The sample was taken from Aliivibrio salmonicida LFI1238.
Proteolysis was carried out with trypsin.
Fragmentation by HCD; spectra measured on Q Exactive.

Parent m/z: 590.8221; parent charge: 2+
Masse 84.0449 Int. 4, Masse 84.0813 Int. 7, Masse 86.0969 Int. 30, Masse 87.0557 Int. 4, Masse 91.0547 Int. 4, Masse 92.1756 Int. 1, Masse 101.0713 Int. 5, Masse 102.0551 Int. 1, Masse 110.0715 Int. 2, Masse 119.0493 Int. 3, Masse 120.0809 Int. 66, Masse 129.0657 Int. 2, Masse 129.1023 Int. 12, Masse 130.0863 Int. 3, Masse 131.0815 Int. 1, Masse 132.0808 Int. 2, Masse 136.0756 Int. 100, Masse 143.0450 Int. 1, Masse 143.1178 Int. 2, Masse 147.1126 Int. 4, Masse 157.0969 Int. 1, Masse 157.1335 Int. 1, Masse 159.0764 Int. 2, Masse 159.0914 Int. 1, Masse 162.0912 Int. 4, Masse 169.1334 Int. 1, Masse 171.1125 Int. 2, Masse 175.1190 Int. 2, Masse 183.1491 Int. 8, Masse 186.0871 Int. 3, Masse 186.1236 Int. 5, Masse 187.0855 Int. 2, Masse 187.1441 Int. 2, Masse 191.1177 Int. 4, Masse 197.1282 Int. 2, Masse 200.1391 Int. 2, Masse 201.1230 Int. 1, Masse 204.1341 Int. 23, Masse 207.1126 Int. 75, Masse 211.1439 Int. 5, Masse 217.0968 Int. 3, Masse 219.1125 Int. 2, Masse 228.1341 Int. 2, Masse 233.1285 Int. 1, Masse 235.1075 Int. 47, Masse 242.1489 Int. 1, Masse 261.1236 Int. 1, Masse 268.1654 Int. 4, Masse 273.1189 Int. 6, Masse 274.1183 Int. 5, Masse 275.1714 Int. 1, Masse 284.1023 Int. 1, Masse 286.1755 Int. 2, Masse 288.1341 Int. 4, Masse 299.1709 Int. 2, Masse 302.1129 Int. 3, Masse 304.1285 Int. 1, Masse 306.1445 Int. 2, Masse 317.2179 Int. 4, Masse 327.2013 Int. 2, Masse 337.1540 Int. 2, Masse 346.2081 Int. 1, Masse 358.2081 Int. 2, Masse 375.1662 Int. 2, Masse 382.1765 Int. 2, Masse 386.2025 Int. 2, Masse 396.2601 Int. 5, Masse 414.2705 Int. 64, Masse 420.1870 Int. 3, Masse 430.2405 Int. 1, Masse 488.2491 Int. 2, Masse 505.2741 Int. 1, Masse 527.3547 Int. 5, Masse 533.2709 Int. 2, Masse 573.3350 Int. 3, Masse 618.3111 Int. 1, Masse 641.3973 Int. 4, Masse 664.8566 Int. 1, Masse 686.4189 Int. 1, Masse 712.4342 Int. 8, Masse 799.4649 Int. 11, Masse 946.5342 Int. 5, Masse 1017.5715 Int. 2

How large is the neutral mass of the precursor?
Subtract 1.00728 from the m/z and multiply the result by 2: 1179.630 Da.

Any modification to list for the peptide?
No, none.

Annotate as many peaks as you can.
y1 +K = 147.1126 | y2 +G = 204.1341 | y3 +L = 317.2179 | y4 +P = 414.2705 | y5 +I = 527.3547 | y6 +N = 641.3973 | y7 +A = 712.4342 | y8 +S = 799.4649 | y9 +F = 946.5342 | y10 +A = 1017.5715 | b2 +YA = 235.1075 | b3 +F = 382.1765 | y1-H2O = 129.1023 | y1-NH3 = 130.0863 | y2-H2O = 186.1236 | y4-H2O = 396.2601 | b2-H2O = 217.0968 | a2 = 207.1126 | internal SA-CO = 131.0815 | internal LG-CO = 143.1178 | internal SA = 159.0764 | internal LG = 171.1125 | internal IP-CO = 183.1491 | internal AN = 186.0871 | internal AF-CO = 191.1177 | internal NI-CO = 200.1391 | internal IP = 211.1439 | internal AF = 219.1125 | internal NI = 228.1341 | internal PLG = 268.1654 | internal SAN = 273.1189 | internal AFS-H2O = 288.1341 | internal ANI = 299.1709 | internal AFS = 306.1445 | internal SANI = 386.2025 | internal FSAN = 420.1870 | imm K-NH3 = 84.0813 | imm L/I = 86.0969 | imm N = 87.0557 | imm F = 120.0809 | imm Y = 136.0756

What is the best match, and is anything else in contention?
YAFSANIPLGK (confidence 0.99)

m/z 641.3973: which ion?
The peak at m/z 641.3973 belongs to y6, i.e. the last 6 residues (NIPLGK), charge 1+.

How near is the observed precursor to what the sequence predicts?
Expected m/z 590.8217; deviation +0.7 ppm.